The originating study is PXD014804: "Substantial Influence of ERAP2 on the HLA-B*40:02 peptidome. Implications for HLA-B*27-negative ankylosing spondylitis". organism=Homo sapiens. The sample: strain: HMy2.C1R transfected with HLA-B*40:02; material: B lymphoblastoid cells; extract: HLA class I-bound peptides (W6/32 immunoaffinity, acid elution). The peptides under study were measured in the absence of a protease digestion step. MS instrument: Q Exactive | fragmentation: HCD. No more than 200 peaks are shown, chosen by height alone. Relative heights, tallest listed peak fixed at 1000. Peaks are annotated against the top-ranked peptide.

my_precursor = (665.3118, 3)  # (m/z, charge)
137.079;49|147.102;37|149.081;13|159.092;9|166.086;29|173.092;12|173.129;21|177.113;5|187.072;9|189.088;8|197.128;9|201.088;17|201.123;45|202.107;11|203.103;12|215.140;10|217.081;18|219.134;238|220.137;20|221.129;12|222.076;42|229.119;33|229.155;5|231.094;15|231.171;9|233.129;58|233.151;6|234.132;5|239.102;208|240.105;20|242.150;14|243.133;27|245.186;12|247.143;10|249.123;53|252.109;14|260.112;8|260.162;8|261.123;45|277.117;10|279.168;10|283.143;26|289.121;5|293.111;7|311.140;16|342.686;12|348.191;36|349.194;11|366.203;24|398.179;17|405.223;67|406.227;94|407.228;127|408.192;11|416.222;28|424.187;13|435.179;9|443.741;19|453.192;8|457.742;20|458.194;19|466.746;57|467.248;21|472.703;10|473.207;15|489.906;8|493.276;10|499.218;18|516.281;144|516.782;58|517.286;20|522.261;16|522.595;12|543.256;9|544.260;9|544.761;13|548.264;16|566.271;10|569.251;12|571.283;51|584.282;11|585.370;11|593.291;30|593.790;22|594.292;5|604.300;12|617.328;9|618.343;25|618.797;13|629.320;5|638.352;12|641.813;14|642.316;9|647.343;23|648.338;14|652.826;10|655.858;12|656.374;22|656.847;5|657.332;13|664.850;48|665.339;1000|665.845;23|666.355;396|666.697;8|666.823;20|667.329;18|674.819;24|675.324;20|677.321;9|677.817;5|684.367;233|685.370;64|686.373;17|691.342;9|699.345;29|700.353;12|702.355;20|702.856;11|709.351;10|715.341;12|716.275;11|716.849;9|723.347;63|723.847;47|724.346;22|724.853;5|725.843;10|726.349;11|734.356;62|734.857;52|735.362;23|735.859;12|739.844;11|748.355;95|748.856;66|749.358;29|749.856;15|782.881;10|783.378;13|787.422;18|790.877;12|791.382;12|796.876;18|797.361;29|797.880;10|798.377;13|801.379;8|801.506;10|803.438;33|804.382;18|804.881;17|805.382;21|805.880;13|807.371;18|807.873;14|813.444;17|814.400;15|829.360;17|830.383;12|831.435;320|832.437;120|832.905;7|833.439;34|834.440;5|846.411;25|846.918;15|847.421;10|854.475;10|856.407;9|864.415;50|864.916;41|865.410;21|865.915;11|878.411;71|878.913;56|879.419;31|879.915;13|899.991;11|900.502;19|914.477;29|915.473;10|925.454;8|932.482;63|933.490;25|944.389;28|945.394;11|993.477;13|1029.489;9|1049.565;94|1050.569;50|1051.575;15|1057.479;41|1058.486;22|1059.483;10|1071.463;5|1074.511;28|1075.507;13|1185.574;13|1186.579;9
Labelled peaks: 239.102 [y(2) +YG]; 499.218 [y(4) +PY]; 261.123 [b(2) +YP]; 398.179 [b(3) +H]; 569.251 [b(5) +NG]; 716.275 [b(6) +M[Oxidation]]; 829.360 [b(7) +I]; 944.389 [b(8) +D]; 472.703 [b(8)(2+)]; 1057.479 [b(9) +L]; 1185.574 [b(10) +K]; 593.291 [b(10)(2+)]; 674.819 [b(11)(2+) +Y]; 748.355 [b(12)(2+) +F]; 796.876 [b(13)(2+) +P]; 878.411 [b(14)(2+) +Y]; 993.477 [b(9)-CH4SO]; 584.282 [b(10)-H2O(2+)]; 739.844 [b(12)-NH3(2+)]; 233.129 [a(2)]; 234.132 [a(2) 13C]; 240.105 [y(2) 13C]; 593.790 [b(10)(2+) 13C]; 594.292 [b(10)(2+) 13C2]; 675.324 [b(11)(2+) 13C]; 748.856 [b(12)(2+) 13C]; 749.358 [b(12)(2+) 13C2]; 749.856 [b(12)(2+) 13C3]; 878.913 [b(14)(2+) 13C]; 879.419 [b(14)(2+) 13C2]; 879.915 [b(14)(2+) 13C3]; 945.394 [b(8) 13C]; 1058.486 [b(9) 13C]; 1059.483 [b(9) 13C2]; 1186.579 [b(10) 13C]
Leading candidate: YPHNGM[Oxidation]IDLKYFPYYG
How sure: 99%
Modifications: oxidation on M6; Elemental formula: C96H128N20O25S; Calculated monoisotopic mass: 1992.9080 Da; Precursor mass error: +2.8 ppm; Explained intensity: 16%; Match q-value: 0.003; Observed mass: 1992.914 Da